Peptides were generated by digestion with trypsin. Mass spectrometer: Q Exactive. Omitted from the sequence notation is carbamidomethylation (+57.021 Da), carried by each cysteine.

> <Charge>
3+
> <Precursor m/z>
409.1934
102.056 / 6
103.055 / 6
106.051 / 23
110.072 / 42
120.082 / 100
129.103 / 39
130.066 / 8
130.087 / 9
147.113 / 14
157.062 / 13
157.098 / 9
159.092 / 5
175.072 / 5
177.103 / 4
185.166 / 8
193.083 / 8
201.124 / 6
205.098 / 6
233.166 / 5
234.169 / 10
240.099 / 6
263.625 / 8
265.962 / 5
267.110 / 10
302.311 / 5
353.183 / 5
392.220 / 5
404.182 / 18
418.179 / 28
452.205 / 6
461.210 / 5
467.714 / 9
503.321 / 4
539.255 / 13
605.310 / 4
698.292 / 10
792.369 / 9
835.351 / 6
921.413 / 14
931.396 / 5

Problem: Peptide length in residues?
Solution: 11 residues.

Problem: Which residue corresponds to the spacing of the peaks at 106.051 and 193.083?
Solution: The peaks are 87.032 apart, matching serine (S) with residue mass 87.032.

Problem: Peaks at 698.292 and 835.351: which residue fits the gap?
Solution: The gap comes to 137.059. The residue that fits is histidine (H), residue mass 137.059.

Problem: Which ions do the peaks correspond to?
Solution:
y1: 106.051
y2: 193.083
b2: 267.110
b6: 698.292
b7: 835.351
b7++: 418.179
b8++: 467.714
y2-H2O: 175.072
immonium E: 102.056
immonium H: 110.072
immonium W: 159.092

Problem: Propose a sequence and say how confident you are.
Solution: HETWSGHVVSS [99%]

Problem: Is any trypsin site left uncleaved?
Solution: Zero missed sites.

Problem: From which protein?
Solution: Calcium regulated heat stable protein 1 (CARHSP1, A0AAA9TBX6), residues 154 to 164.

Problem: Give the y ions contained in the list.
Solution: y1 and y2.